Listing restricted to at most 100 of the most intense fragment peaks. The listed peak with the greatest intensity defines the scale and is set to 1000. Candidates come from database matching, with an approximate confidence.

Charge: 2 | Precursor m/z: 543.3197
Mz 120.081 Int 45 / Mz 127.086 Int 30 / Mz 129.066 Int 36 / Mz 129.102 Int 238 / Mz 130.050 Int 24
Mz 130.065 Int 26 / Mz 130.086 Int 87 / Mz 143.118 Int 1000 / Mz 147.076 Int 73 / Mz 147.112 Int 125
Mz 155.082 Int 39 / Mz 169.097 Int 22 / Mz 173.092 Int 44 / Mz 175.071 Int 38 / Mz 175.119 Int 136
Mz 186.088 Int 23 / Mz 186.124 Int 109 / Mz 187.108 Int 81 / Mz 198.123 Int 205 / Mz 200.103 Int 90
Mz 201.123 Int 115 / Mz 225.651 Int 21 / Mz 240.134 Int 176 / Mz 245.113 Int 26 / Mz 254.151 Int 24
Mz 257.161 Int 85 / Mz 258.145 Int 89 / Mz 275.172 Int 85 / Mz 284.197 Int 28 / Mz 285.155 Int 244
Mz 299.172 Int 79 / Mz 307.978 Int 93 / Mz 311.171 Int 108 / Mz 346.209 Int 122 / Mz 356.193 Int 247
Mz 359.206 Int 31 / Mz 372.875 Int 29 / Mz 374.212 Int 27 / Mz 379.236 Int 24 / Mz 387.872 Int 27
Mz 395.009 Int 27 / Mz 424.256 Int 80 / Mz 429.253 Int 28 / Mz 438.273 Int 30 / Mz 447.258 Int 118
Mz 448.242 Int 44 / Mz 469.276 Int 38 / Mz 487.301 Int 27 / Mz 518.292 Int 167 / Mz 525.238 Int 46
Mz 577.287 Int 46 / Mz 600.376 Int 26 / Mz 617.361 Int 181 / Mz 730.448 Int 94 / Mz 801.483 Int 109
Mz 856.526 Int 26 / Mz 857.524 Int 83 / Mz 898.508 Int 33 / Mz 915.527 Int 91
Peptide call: [+57.0215]-INALVATAQK [strong, 90%]
Mods: carbamidomethylation on the N-terminus | Elemental formula: C47H84N14O15 | Bonds covered: 9 of 9 | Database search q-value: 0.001 | Stretches of unproven order: none
Assigned peaks: 129.10 y1-H2O+, 130.09 y1-NH3+, 143.12 a1+, 147.11 y1+, 155.08 AT-H2O internal, 173.09 AT internal, 186.09 NA internal, 200.10 AQ internal, 257.16 a2+, 258.15 y2-NH3+, 275.17 y2+, 284.20 ALV internal, 285.16 b2+, 299.17 NAL internal, 346.21 y3+, 356.19 b3+, 447.26 y4+, 469.28 b4+, 518.29 y5+, 617.36 y6+, 730.45 y7+, 801.48 y8+, 898.51 y9-NH3+, 915.53 y9+

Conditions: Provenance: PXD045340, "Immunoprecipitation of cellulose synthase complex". Organism(s): Arabidopsis thaliana. Conditions of this sample: material: seedlings; genotype: expressing LTi6b-GFP; treatment: control bait LTi6b-GFP; time: 10 days old; extract: GFP-Trap immunoprecipitation, on-bead trypsin digest. enzyme=trypsin. MS/MS on Q Exactive, fragmentation by HCD.